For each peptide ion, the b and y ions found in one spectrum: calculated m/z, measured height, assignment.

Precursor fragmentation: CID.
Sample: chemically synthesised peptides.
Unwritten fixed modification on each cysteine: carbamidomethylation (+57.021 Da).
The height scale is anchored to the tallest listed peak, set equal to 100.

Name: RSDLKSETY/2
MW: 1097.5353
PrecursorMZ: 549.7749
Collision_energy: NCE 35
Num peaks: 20
182.081 22 y1
244.140 3 b2
283.129 50 y2
314.153 1 y5(2+)
344.193 5 b6(2+)
359.167 85 b3
408.714 20 b7(2+)
412.171 2 y3
428.208 11 y7(2+)
459.238 87 b8(2+)
472.251 58 b4
499.203 7 y4
600.346 100 b5
627.298 7 y5
687.378 10 b6
740.383 37 y6
816.421 63 b7
855.409 2 y7
917.469 8 b8
942.441 3 y8

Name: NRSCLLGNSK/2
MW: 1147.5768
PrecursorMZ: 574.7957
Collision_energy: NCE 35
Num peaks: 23
234.145 11 y2
271.151 8 b2
316.153 5 b5(2+)
316.192 5 y6(2+)
348.188 9 y3
358.183 5 b3
401.205 11 b7(2+)
405.209 38 y4
439.724 100 y8(2+)
458.227 12 b8(2+)
501.743 33 b9(2+)
517.774 27 y9(2+)
518.214 53 b4
518.293 53 y5
631.298 31 b5
631.377 31 y6
744.382 77 b6
791.408 10 y7
801.404 32 b7
878.440 21 y8
915.447 32 b8
1002.479 29 b9
1034.541 2 y9

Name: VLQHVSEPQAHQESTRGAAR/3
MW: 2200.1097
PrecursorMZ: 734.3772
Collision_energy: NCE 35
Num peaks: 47
213.160 1 b2
239.642 1 b4(2+)
246.156 1 y2
289.176 1 b5(2+)
316.185 1 y6(2+)
317.193 1 y3
341.218 1 b3
359.701 1 y7(2+)
374.215 1 y4
424.223 1 y8(2+)
478.277 7 b4
488.252 1 y9(2+)
509.769 1 b9(2+)
530.316 1 y5
545.288 1 b10(2+)
556.781 2 y10(2+)
577.346 15 b5
592.300 2 y11(2+)
631.363 1 y6
656.329 1 y12(2+)
664.378 2 b6
677.847 1 b12(2+)
704.856 39 y13(2+)
718.395 1 y7
742.368 1 b13(2+)
769.377 8 y14(2+)
785.884 1 b14(2+)
793.420 3 b7
812.893 100 y15(2+)
836.408 1 b15(2+)
847.438 1 y8
862.427 42 y16(2+)
890.473 1 b8
914.458 1 b16(2+)
930.957 48 y17(2+)
975.497 1 y9
978.488 1 b18(2+)
1018.532 1 b9
1051.528 1 y19(2+)
1089.569 1 b10
1112.556 1 y10
1226.628 1 b11
1311.651 1 y12
1354.686 1 b12
1408.704 1 y13
1483.729 1 b13
1671.808 1 b15